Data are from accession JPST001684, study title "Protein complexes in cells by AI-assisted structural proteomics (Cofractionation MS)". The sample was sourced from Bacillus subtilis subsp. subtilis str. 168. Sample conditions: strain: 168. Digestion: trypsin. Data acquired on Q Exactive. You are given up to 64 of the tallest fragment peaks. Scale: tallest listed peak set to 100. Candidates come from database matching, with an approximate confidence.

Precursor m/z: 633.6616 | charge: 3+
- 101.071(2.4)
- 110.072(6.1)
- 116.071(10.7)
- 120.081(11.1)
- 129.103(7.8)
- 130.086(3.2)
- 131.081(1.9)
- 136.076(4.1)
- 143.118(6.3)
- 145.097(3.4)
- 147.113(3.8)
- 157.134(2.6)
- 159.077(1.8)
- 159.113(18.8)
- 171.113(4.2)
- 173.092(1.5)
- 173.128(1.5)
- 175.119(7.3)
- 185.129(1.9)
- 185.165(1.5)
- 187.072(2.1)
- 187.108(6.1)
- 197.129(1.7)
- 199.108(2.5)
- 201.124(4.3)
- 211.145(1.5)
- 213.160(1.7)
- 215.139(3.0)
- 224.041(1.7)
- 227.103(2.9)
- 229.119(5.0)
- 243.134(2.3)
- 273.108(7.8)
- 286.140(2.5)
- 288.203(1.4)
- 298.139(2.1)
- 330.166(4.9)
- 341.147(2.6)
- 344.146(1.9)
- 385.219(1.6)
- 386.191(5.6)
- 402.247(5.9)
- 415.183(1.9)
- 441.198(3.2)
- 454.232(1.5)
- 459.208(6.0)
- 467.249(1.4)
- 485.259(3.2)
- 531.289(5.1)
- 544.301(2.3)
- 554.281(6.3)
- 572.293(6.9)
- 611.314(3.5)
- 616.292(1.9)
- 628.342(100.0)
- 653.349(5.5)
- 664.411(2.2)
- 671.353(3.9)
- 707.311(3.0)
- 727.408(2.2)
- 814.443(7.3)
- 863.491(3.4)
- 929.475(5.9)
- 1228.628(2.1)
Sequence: SVE(+14.02)ELVADLDSVPENIR
Assignment confidence: moderate, 65%
Alternative assignments: SVEE(+14.02)LVADLDSVPENIR (very low, 20%); something unlisted (very low, 15%)
Positional isomers that this scan does not fully resolve.
Measured neutral mass: 1897.963 Da
Fragment matches for the leading candidate: 175.12 = y1, 288.20 = y2, 402.25 = y3, 531.29 = y4, 628.34 = y5, 727.41 = y6, 814.44 = y7, 929.48 = y8, 1228.63 = y11, 187.11 = b2, 330.17 = b3, 459.21 = b4, 572.29 = b5, 385.22 = y3-NH3, 611.31 = y5-NH3, 441.20 = b4-H2O, 554.28 = b5-H2O, 653.35 = b6-H2O, 159.11 = a2, 544.30 = a5, 143.12 = int VA-CO, 159.08 = int AD-CO, 171.11 = int VA, 185.17 = int LV-CO, 187.07 = int AD, 197.13 = int VP, 199.11 = int PE-CO, 201.12 = int DL-CO, 213.16 = int LV, 215.14 = int VE(+14.02)-CO, 227.10 = int PE, 229.12 = int DL, 243.13 = int VE(+14.02), 273.11 = int E(+14.02)E, 286.14 = int VAD, 341.15 = int PEN, 344.15 = int DLD, 386.19 = int E(+14.02)EL, 415.18 = int ADLD, 454.23 = int PENI, 485.26 = int VE(+14.02)EL